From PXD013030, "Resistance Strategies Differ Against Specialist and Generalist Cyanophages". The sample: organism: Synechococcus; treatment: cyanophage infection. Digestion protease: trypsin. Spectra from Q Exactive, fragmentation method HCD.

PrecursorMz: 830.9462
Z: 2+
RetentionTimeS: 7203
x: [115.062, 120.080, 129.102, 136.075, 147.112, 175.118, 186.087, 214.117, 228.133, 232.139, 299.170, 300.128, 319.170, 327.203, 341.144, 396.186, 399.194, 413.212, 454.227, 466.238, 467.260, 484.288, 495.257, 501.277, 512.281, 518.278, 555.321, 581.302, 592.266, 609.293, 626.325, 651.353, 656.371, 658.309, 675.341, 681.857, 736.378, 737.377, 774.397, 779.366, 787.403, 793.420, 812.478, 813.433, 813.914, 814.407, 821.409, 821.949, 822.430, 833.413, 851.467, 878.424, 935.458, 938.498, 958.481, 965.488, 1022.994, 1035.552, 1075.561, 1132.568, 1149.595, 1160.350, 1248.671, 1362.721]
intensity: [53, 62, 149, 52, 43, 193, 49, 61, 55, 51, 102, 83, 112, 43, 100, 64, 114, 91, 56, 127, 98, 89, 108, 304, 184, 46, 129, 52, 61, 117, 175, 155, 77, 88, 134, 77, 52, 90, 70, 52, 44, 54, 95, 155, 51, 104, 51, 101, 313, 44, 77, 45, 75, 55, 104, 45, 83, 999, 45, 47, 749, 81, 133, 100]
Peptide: IGQNVNPSSIK[Carbamidomethyl]FSGR, 90%
Formula: C71H117N23O23
Monoisotopic mass: 1659.8693 Da
Mass error: +5.2 ppm
Precursor neutral mass: 1659.878 Da
Stretches of unproven order: G2-Q3, S9-I10
Ion assignments:
ion	m/z
y1	175.12
y2	232.14
y3	319.17
y4	466.24
y5	651.35
y7	851.47
y8	938.50
y9	1035.55
y9++	518.28
y10	1149.60
y11	1248.67
y12++	681.86
y14++	774.40
b3	299.17
b4	413.21
b5	512.28
b6	626.33
y10-NH3	1132.57
y13-NH3++	737.38
b4-NH3	396.19
b5-NH3	495.26
b6-NH3	609.29
a5	484.29
p-NH3++	822.43
GQ internal	186.09
NV internal	214.12
GQN internal	300.13
GQNV internal	399.19
imm(F)	120.08